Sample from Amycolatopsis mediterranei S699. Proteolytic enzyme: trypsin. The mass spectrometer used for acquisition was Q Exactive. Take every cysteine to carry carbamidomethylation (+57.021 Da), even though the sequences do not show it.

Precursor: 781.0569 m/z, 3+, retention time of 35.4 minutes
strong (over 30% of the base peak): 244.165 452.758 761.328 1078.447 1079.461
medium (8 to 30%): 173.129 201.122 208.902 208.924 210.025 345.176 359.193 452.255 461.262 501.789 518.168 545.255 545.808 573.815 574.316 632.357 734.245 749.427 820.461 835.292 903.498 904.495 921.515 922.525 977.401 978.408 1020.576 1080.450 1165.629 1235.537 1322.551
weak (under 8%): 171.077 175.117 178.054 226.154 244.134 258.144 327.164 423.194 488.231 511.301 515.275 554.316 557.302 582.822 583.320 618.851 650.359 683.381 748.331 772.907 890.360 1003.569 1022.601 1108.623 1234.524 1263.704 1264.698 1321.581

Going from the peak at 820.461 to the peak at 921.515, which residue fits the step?
Subtraction gives 101.054, which matches the residue mass of threonine (T) (101.048).

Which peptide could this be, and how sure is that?
* KVVHDAVATVSGVTSESEGEDPK, 99%

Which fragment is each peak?
* 173.129 = internal TV-CO
* 201.122 = internal TV
* 226.154 = y2-H2O
* 244.165 = y2
* 258.144 = internal GVT
* 345.176 = internal TVSG
* 359.193 = y3
* 423.194 = internal VHDA
* 452.255 = b9-H2O++
* 461.262 = b9++
* 488.231 = y4
* 501.789 = b10-H2O++
* 545.255 = y5
* 545.808 = b11-NH3++
* 554.316 = b11++
* 573.815 = b12-H2O++
* 574.316 = b12-NH3++
* 582.822 = b12++
* 583.320 = b12++ 13C
* 632.357 = b13++
* 650.359 = b6
* 749.427 = b7
* 761.328 = y7
* 820.461 = b8
* 890.360 = y8
* 903.498 = b9-H2O
* 904.495 = b9-NH3
* 921.515 = b9
* 922.525 = b9 13C
* 977.401 = y9
* 1003.569 = b10-NH3
* 1020.576 = b10
* 1078.447 = y10
* 1234.524 = y12
* 1263.704 = b13
* 1264.698 = b13 13C
* 1321.581 = y13